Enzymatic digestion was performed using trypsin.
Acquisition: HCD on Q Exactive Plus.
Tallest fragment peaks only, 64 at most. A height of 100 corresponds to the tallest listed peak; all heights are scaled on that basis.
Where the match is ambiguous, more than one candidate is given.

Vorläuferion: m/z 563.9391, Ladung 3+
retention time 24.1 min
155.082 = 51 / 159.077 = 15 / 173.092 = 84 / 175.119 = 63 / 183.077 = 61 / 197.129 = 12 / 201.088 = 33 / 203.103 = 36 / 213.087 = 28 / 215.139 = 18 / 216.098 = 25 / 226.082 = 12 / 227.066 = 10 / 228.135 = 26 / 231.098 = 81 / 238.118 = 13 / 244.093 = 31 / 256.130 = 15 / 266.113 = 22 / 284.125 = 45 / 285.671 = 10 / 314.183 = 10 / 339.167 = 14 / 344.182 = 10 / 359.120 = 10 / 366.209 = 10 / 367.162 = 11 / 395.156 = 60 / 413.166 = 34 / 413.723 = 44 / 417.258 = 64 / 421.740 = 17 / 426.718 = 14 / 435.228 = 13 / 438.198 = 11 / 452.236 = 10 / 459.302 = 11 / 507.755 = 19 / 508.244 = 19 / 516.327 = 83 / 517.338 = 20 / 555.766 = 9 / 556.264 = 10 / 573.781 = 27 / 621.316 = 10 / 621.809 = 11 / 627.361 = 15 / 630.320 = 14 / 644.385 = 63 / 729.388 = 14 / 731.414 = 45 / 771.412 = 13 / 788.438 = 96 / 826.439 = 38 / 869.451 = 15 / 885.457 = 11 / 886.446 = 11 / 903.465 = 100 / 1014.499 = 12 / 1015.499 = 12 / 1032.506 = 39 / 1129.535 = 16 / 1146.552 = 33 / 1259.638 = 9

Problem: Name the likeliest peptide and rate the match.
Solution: EATELNEDGSQVK[+114.0429]R
ID confidence: confident

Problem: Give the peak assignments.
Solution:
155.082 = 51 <?> / 159.077 = 15 <?> / 173.092 = 84 <a2> / 175.119 = 63 <y1> / 183.077 = 61 <b2-H2O> / 197.129 = 12 <?> / 201.088 = 33 <b2> / 203.103 = 36 <internal TE-CO> / 213.087 = 28 <internal TE-H2O> / 215.139 = 18 <?> / 216.098 = 25 <internal SQ> / 226.082 = 12 <internal NE-H2O> / 227.066 = 10 <?> / 228.135 = 26 <internal LN> / 231.098 = 81 <internal TE> / 238.118 = 13 <?> / 244.093 = 31 <internal NE> / 256.130 = 15 <?> / 266.113 = 22 <?> / 284.125 = 45 <b3-H2O> / 285.671 = 10 <?> / 314.183 = 10 <y4-NH3++> / 339.167 = 14 <?> / 344.182 = 10 <internal TEL> / 359.120 = 10 <internal NED> / 366.209 = 10 <y5++> / 367.162 = 11 <?> / 395.156 = 60 <?> / 413.166 = 34 <b4-H2O> / 413.723 = 44 <?> / 417.258 = 64 <y2> / 421.740 = 17 <?> / 426.718 = 14 <?> / 435.228 = 13 <?> / 438.198 = 11 <?> / 452.236 = 10 <y7++> / 459.302 = 11 <?> / 507.755 = 19 <y8-H2O++> / 508.244 = 19 <y8-NH3++> / 516.327 = 83 <y3> / 517.338 = 20 <?> / 555.766 = 9 <?> / 556.264 = 10 <?> / 573.781 = 27 <y9++> / 621.316 = 10 <y10-H2O++> / 621.809 = 11 <y10-NH3++> / 627.361 = 15 <y4-NH3> / 630.320 = 14 <y10++> / 644.385 = 63 <y4> / 729.388 = 14 <?> / 731.414 = 45 <y5> / 771.412 = 13 <y6-NH3> / 788.438 = 96 <y6> / 826.439 = 38 <?> / 869.451 = 15 <?> / 885.457 = 11 <y7-H2O> / 886.446 = 11 <y7-NH3> / 903.465 = 100 <y7> / 1014.499 = 12 <y8-H2O> / 1015.499 = 12 <y8-H2O isotope> / 1032.506 = 39 <y8> / 1129.535 = 16 <y9-NH3> / 1146.552 = 33 <y9> / 1259.638 = 9 <y10>